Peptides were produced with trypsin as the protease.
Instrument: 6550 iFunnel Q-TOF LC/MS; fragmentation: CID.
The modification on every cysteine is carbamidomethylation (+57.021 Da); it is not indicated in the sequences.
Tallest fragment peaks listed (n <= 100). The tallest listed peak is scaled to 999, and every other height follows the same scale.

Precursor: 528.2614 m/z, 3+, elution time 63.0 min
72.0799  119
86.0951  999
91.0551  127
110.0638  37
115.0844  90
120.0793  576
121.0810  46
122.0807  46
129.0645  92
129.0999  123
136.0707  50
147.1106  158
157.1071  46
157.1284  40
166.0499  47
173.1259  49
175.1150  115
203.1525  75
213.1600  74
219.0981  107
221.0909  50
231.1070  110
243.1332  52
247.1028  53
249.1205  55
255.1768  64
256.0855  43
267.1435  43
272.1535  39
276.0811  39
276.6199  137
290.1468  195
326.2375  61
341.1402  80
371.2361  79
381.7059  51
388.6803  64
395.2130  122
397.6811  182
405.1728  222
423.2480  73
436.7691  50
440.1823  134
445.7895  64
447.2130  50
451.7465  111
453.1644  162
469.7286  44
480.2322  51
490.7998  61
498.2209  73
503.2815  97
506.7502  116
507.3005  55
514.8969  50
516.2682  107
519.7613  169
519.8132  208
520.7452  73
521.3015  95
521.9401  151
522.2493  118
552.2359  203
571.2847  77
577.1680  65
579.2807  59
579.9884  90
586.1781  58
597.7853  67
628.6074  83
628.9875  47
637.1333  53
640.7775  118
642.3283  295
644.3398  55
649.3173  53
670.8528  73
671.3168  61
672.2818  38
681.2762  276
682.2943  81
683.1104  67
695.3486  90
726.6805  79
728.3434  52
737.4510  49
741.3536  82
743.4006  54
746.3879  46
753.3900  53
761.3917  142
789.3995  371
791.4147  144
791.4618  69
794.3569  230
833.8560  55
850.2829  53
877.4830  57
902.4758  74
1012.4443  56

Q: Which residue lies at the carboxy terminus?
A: Residue: arginine (R).

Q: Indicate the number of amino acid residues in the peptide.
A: 13 residues in total.

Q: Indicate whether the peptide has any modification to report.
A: No, there is none to report.

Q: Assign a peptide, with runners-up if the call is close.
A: RPPGYAFLEFDDR, 0.99

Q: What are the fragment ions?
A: 86.0951 Imm-L/I | 120.0793 Imm-F | 121.0810 Imm-F 13C | 157.1071 y1-18 | 175.1150 y1 | 221.0909 internal GY | 243.1332 internal LE | 276.6199 y4^2 | 290.1468 y2 | 341.1402 y5^2 | 388.6803 y6-18^2 | 395.2130 b7^2 | 397.6811 y6^2 | 405.1728 y3 | 451.7465 b8^2 | 498.2209 y8-17^2 | 506.7502 y8^2 | 516.2682 b9^2 | 522.2493 parent-18^3 | 552.2359 y4 | 571.2847 b5 | 642.3283 b6 | 681.2762 y5 | 789.3995 b7 | 794.3569 y6 | 902.4758 b8 | 1012.4443 y8

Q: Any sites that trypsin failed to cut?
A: Zero.